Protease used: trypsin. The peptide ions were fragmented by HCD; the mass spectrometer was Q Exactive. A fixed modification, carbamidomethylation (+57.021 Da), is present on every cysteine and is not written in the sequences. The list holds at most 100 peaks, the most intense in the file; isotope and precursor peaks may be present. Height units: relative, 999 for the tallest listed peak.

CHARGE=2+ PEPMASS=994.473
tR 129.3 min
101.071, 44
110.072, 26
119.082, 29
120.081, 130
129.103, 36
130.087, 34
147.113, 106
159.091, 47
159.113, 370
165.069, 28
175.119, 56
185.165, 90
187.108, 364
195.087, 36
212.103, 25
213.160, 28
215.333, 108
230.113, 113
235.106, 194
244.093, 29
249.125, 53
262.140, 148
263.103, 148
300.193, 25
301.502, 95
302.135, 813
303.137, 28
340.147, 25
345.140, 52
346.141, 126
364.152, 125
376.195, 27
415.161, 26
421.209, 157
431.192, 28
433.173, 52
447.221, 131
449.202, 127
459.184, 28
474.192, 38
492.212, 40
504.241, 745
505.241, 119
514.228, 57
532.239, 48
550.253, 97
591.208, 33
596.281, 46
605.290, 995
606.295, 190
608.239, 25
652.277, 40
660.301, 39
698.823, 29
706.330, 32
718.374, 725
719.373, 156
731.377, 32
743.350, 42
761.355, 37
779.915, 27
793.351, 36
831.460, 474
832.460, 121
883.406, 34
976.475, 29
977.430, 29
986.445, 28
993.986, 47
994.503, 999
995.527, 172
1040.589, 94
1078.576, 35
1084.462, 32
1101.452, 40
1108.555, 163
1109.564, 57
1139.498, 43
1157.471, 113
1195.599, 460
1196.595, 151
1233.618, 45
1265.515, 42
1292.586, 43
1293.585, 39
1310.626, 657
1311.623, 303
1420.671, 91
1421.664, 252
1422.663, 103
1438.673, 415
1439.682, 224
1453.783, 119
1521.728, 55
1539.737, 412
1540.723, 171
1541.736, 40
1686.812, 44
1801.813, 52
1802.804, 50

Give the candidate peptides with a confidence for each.
SVDFTQDSNYLLTGGQDK 0.90

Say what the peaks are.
{"605.290": "y6", "302.135": "b3", "504.241": "y5", "718.374": "y7", "1310.626": "y12", "831.460": "y8", "1195.599": "y11", "1438.673": "y13", "1539.737": "y14", "159.113": "a2", "187.108": "b2", "1311.623": "y12 13C", "1421.664": "y13-17", "1439.682": "y13 13C", "235.106": "int DF-28", "606.295": "y6 13C", "1108.555": "y10", "421.209": "a4", "719.373": "y7 13C", "1196.595": "y11 13C", "263.103": "int DF", "262.140": "y2", "447.221": "y4", "120.081": "immonium F", "449.202": "b4", "346.141": "int DFT-18", "364.152": "int DFT", "832.460": "y8 13C", "505.241": "y5 13C", "1157.471": "b10", "230.113": "int TQ", "147.113": "y1", "1422.663": "y13-17 13C", "550.253": "b5", "1420.671": "y13-18", "1109.564": "y10 13C", "1521.728": "y14-18", "249.125": "int FT", "1801.813": "y16", "345.140": "int TQD", "1802.804": "y16 13C", "532.239": "b5-18", "101.071": "immonium Q", "1686.812": "y15", "492.212": "int DFTQ", "660.301": "b6-18", "761.355": "y14-18^2+", "129.103": "y1-18", "130.087": "y1-17", "244.093": "int QD", "303.137": "b3 13C", "431.192": "b4-18", "212.103": "int TQ-18"}